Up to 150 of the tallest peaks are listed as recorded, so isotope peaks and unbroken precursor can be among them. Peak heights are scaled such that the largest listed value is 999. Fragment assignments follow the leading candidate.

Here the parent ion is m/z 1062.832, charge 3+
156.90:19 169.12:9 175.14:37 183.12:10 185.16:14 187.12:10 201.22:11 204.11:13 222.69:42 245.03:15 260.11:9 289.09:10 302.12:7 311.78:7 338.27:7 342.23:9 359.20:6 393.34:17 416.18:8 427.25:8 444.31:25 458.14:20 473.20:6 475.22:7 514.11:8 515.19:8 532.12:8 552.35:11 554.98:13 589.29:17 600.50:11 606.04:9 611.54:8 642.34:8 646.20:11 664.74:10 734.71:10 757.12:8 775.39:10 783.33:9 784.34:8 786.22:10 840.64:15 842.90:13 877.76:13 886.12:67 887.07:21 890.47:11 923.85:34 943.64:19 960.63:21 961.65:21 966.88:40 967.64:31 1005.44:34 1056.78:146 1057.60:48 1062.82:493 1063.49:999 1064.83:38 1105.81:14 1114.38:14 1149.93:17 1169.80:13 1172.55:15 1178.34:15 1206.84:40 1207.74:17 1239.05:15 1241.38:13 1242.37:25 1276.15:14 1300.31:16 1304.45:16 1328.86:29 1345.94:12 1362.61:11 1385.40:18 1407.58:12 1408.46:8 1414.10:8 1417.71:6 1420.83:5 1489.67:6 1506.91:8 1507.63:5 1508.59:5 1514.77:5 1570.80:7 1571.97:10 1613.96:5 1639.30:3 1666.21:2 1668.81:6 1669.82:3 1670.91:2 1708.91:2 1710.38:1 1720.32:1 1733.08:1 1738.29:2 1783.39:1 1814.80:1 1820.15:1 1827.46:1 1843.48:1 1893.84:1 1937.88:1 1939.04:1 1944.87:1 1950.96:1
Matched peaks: [(175.14, "y1 +R"), (444.31, "y3 +IR"), (222.69, "y3++"), (393.34, "y6++ +LLD"), (600.50, "y9++ +REE"), (1328.86, "y10 +E"), (1570.80, "y12 +LE"), (943.64, "y15++ +DLS"), (1056.78, "y17++ +PE"), (1149.93, "y19++ +SV"), (1178.34, "y20++ +G"), (1206.84, "y21++ +G"), (1385.40, "y26++"), (923.85, "y26+++"), (966.88, "y27+++ +E"), (1005.44, "y28+++ +D"), (289.09, "b2 +(ac)-MD"), (475.22, "b4 +EG"), (532.12, "b5 +G"), (589.29, "b6 +G"), (646.20, "b7 +G"), (775.39, "b8 +E"), (1172.55, "b13"), (1506.91, "b28++"), (427.25, "y3-NH3"), (642.34, "b14-H2O++")]
Shortlist:
* (ac)-MDEGGGGEGGSVPEDLSLEEREELLDIRR [99%]
Modified residues: acetylation on the N-terminus; Share of listed intensity explained: 21%; Bonds covered: 19 of 28; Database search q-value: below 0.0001; Residues whose order the peaks leave open: S11-V12, D15-S17, L18-E19, R21-E23, L24-D26, I27-R28

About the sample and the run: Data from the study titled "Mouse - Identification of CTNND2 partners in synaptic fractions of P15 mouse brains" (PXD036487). The sample analysed here came from Mus musculus. Sample details: strain: Swiss; material: brain synaptic membrane fraction; time: postnatal day 15. Cleavage enzyme: trypsin. Fragmentation: HCD; instrument: Orbitrap Fusion. Fragment masses are of low resolution, good to about 0.5 m/z.